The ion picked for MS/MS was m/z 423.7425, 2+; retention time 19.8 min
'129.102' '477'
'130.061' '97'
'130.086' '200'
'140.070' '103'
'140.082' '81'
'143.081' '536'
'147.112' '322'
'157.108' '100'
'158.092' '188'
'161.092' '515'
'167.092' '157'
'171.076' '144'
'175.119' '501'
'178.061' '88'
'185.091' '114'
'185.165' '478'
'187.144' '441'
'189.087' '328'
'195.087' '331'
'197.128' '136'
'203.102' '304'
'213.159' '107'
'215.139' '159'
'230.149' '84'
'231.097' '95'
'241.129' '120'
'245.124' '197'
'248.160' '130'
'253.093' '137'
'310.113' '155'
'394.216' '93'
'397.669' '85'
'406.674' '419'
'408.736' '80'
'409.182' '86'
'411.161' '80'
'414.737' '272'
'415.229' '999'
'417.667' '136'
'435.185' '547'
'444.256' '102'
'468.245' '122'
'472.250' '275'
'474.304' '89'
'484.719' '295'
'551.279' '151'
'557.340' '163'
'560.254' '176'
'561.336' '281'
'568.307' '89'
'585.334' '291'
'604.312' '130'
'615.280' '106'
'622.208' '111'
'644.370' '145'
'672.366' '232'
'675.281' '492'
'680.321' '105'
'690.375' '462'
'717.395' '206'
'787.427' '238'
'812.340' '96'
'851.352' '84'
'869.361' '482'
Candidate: RESVLSR
ID confidence: 99%
Close rivals: none
Molecular formula: C34H63N13O12 | Monoisotopic mass: 845.4719 Da | Mass error: -1.7 ppm | Matched intensity: 30% | From protein: COR domain-containing protein (Mp_1g27080, A0AAF6AUR5) | Protein positions: 70-76 | Residues the ladder does not order: none
Ions assigned: 157.108 [y1-H2O]; 158.092 [y1-NH3]; 175.119 [y1]; 245.124 [y2-NH3]; 414.737 [p-H2O++]; 415.229 [p-NH3++]; 444.256 [a4]; 472.250 [b4]; 474.304 [y4]; 557.340 [a5]; 561.336 [y5]; 568.307 [b5-NH3]; 585.334 [b5]; 644.370 [a6]; 672.366 [b6]; 690.375 [y6]

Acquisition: Sample from Marchantia polymorpha. Digestion protease: trypsin. Mass spectrometer Orbitrap Exploris 480, fragmentation HCD.